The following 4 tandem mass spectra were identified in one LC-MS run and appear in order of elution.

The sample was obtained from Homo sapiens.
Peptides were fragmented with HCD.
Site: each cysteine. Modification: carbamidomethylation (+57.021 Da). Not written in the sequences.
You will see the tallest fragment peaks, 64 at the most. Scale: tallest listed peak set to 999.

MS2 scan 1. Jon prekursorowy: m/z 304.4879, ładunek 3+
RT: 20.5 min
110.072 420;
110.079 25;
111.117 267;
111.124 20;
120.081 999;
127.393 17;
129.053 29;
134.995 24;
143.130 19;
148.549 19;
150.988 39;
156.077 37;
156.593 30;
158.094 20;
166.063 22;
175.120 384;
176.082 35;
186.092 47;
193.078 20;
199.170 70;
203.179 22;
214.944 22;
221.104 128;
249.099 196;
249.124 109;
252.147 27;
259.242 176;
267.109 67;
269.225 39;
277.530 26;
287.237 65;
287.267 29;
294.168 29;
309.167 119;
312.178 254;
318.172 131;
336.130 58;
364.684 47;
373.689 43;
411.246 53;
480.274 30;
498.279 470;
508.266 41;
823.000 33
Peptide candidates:
1) FEHSVHR	secure, 99%
Formula: C40H58N14O11
Calculated monoisotopic mass: 910.4409 Da
Error: +1.0 ppm
Precursor neutral mass: 910.442 Da
Fragment matches:
110.072 420 H immonium;
110.079 25 n/a;
111.117 267 n/a;
111.124 20 n/a;
120.081 999 F immonium;
127.393 17 n/a;
129.053 29 n/a;
134.995 24 n/a;
143.130 19 n/a;
148.549 19 n/a;
150.988 39 n/a;
156.077 37 n/a;
156.593 30 y2^2+;
158.094 20 y1-17;
166.063 22 n/a;
175.120 384 y1;
176.082 35 n/a;
186.092 47 n/a;
193.078 20 n/a;
199.170 70 n/a;
203.179 22 n/a;
214.944 22 n/a;
221.104 128 n/a;
249.099 196 int EH-18;
249.124 109 a2;
252.147 27 n/a;
259.242 176 n/a;
267.109 67 int EH;
269.225 39 n/a;
277.530 26 n/a;
287.237 65 n/a;
287.267 29 n/a;
294.168 29 y2-18;
309.167 119 y5-18^2+;
312.178 254 y2;
318.172 131 y5^2+;
336.130 58 n/a;
364.684 47 n/a;
373.689 43 y6-18^2+;
411.246 53 y3;
480.274 30 y4-18;
498.279 470 y4;
508.266 41 n/a;
823.000 33 n/a

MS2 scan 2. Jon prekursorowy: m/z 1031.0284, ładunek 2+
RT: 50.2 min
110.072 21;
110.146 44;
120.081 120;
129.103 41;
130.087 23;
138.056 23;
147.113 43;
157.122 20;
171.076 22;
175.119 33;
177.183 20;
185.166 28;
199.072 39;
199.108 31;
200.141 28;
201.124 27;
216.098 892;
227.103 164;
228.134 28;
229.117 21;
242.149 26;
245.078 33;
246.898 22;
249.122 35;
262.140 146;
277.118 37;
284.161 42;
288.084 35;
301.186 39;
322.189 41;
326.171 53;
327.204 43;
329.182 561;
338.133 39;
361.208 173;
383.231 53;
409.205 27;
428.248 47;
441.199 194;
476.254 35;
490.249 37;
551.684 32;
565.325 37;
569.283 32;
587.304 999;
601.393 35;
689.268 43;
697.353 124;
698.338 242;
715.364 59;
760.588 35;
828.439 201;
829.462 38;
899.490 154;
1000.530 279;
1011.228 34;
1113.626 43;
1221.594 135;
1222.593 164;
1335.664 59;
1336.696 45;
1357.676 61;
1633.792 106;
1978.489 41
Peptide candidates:
1) TNLVFEDEITALQPEVDK	secure, 99%
Formula: C91H145N21O33
Calculated monoisotopic mass: 2060.0314 Da
Error: +5.3 ppm
Precursor neutral mass: 2060.042 Da
Fragment matches:
110.072 21 n/a;
110.146 44 n/a;
120.081 120 F immonium;
129.103 41 y1-18;
130.087 23 y1-17;
138.056 23 n/a;
147.113 43 y1;
157.122 20 n/a;
171.076 22 n/a;
175.119 33 n/a;
177.183 20 n/a;
185.166 28 n/a;
199.072 39 b2-17;
199.108 31 int PE-28;
200.141 28 int NL-28;
201.124 27 int EV-28;
216.098 892 b2;
227.103 164 int PE;
228.134 28 int NL;
229.117 21 int EV;
242.149 26 int LQ;
245.078 33 int ED;
246.898 22 n/a;
249.122 35 int FE-28;
262.140 146 y2;
277.118 37 int FE;
284.161 42 n/a;
288.084 35 n/a;
301.186 39 a3;
322.189 41 n/a;
326.171 53 int PEV;
327.204 43 int NLV;
329.182 561 b3;
338.133 39 n/a;
361.208 173 y3;
383.231 53 n/a;
409.205 27 n/a;
428.248 47 b4;
441.199 194 int PEVD;
476.254 35 n/a;
490.249 37 y4;
551.684 32 n/a;
565.325 37 n/a;
569.283 32 y5-18;
587.304 999 y5;
601.393 35 n/a;
689.268 43 n/a;
697.353 124 y6-18;
698.338 242 y6-17;
715.364 59 y6;
760.588 35 n/a;
828.439 201 y7;
829.462 38 n/a;
899.490 154 y8;
1000.530 279 y9;
1011.228 34 n/a;
1113.626 43 y10;
1221.594 135 n/a;
1222.593 164 n/a;
1335.664 59 n/a;
1336.696 45 n/a;
1357.676 61 y12;
1633.792 106 y14;
1978.489 41 n/a

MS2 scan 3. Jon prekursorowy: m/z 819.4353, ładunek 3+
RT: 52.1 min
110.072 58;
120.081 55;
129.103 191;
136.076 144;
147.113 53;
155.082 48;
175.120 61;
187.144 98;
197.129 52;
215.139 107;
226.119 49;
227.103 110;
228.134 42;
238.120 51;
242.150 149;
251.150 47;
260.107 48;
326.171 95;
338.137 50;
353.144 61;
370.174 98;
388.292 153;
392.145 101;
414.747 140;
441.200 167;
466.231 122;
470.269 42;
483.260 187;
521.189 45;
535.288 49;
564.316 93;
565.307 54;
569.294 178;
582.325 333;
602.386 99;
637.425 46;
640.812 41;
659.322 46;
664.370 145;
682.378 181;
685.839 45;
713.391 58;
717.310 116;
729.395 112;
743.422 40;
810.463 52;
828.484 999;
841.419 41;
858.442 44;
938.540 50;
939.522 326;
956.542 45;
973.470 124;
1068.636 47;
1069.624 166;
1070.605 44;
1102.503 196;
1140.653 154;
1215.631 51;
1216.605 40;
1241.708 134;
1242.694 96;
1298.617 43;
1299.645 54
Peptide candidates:
1) PGTNLVFEDEITALQPEVDKLK	secure, 99%
Formula: C110H178N26O37
Calculated monoisotopic mass: 2455.2846 Da
Error: -0.2 ppm
Precursor neutral mass: 2455.284 Da
Fragment matches:
110.072 58 n/a;
120.081 55 F immonium;
129.103 191 y1-18;
136.076 144 n/a;
147.113 53 y1;
155.082 48 b2;
175.120 61 n/a;
187.144 98 int IT-28;
197.129 52 int IT-18;
215.139 107 int IT;
226.119 49 int QP;
227.103 110 int PE;
228.134 42 a3;
238.120 51 b3-18;
242.150 149 int LQ;
251.150 47 n/a;
260.107 48 n/a;
326.171 95 int PEV;
338.137 50 n/a;
353.144 61 b4-17;
370.174 98 b4;
388.292 153 y3;
392.145 101 int FED;
414.747 140 y7^2+;
441.200 167 int PEVD;
466.231 122 b5-17;
470.269 42 y8-17^2+;
483.260 187 b5;
521.189 45 int FEDE;
535.288 49 n/a;
564.316 93 b6-18;
565.307 54 b6-17;
569.294 178 int PEVDK;
582.325 333 b6;
602.386 99 y5;
637.425 46 n/a;
640.812 41 n/a;
659.322 46 n/a;
664.370 145 n/a;
682.378 181 int PEVDKL;
685.839 45 n/a;
713.391 58 n/a;
717.310 116 n/a;
729.395 112 b7;
743.422 40 n/a;
810.463 52 y7-18;
828.484 999 y7;
841.419 41 b8-17;
858.442 44 b8;
938.540 50 y8-18;
939.522 326 y8-17;
956.542 45 y8;
973.470 124 b9;
1068.636 47 n/a;
1069.624 166 y9;
1070.605 44 n/a;
1102.503 196 b10;
1140.653 154 y10;
1215.631 51 n/a;
1216.605 40 n/a;
1241.708 134 y11;
1242.694 96 n/a;
1298.617 43 b12-18;
1299.645 54 n/a

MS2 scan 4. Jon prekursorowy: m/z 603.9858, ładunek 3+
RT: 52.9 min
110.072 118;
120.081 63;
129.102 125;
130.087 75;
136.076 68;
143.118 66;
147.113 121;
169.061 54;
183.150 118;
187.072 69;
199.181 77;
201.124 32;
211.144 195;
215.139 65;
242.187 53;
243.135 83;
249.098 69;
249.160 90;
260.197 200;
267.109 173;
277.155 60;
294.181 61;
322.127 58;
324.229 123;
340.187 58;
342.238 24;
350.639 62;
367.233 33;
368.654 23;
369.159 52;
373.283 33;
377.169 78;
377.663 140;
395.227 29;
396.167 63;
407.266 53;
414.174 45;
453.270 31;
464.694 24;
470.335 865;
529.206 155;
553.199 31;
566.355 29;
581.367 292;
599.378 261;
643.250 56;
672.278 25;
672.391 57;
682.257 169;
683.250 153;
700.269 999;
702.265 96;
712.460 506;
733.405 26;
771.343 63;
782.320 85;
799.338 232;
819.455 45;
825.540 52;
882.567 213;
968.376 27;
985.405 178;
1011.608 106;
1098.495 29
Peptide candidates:
1) HEFDNGVEGLIEPLLK	secure, 99%
Formula: C82H128N20O26
Calculated monoisotopic mass: 1808.9309 Da
Error: +2.6 ppm
Precursor neutral mass: 1808.936 Da
Fragment matches:
110.072 118 H immonium;
120.081 63 F immonium;
129.102 125 y1-18;
130.087 75 y1-17;
136.076 68 n/a;
143.118 66 n/a;
147.113 121 y1;
169.061 54 int EG-18;
183.150 118 int PL-28;
187.072 69 int EG;
199.181 77 n/a;
201.124 32 n/a;
211.144 195 int PL;
215.139 65 int IE-28;
242.187 53 y2-18;
243.135 83 int IE;
249.098 69 b2-18;
249.160 90 n/a;
260.197 200 y2;
267.109 173 b2;
277.155 60 n/a;
294.181 61 n/a;
322.127 58 b5^2+;
324.229 123 int PLL;
340.187 58 int IEP;
342.238 24 n/a;
350.639 62 b6^2+;
367.233 33 n/a;
368.654 23 n/a;
369.159 52 n/a;
373.283 33 y3;
377.169 78 n/a;
377.663 140 n/a;
395.227 29 n/a;
396.167 63 b3-18;
407.266 53 n/a;
414.174 45 b3;
453.270 31 int LIEP;
464.694 24 b8^2+;
470.335 865 y4;
529.206 155 b4;
553.199 31 n/a;
566.355 29 n/a;
581.367 292 y5-18;
599.378 261 y5;
643.250 56 b5;
672.278 25 a6;
672.391 57 n/a;
682.257 169 b6-18;
683.250 153 b6-17;
700.269 999 b6;
702.265 96 n/a;
712.460 506 y6;
733.405 26 n/a;
771.343 63 a7;
782.320 85 b7-17;
799.338 232 b7;
819.455 45 n/a;
825.540 52 y7;
882.567 213 y8;
968.376 27 b9-17;
985.405 178 b9;
1011.608 106 y9;
1098.495 29 b10